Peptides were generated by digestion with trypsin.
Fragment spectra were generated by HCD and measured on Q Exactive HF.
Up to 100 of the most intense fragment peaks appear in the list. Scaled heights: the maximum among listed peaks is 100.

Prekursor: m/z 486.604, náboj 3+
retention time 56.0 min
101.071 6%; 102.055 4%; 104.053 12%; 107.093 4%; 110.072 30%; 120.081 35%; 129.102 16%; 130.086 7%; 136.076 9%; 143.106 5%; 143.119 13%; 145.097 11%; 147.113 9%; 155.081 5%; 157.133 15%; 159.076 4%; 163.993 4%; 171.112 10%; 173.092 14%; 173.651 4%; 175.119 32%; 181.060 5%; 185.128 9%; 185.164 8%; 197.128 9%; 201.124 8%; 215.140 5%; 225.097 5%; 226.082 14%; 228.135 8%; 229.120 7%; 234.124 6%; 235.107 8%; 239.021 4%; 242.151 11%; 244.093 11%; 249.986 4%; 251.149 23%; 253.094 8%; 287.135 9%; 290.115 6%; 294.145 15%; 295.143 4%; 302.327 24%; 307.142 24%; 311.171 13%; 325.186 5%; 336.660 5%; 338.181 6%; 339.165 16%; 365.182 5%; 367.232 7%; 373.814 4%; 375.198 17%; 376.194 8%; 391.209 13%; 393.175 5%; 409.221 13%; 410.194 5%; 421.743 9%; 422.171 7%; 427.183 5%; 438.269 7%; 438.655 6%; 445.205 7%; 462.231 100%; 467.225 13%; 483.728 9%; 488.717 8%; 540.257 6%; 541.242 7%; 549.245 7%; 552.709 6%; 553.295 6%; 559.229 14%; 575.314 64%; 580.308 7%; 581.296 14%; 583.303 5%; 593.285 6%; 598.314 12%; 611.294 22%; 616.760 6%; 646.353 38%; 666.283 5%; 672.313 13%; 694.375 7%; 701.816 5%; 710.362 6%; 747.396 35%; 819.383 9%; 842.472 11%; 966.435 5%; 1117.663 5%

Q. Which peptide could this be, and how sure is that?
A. ENLAGLLTALSAER (prob. 99%)

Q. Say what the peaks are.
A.
  102.055 a1+
  175.119 y1+
  226.082 b2-H2O+
  242.151 internal LAG
  244.093 b2+
  287.135 y2-NH3+
  339.165 b3-H2O+
  375.198 y3+
  421.743 y8-H2O++
  445.205 y4-NH3+
  462.231 y4+
  467.225 b5-H2O+
  575.314 y5+
  580.308 b6-H2O+
  581.296 b6-NH3+
  598.314 b6+
  646.353 y6+
  694.375 b7-NH3+
  747.396 y7+
  842.472 y8-H2O+

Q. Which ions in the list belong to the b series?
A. b2 and b6.

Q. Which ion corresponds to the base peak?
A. At m/z 462.231: y4+, corresponding to the last 4 residues (SAER), charge 1+.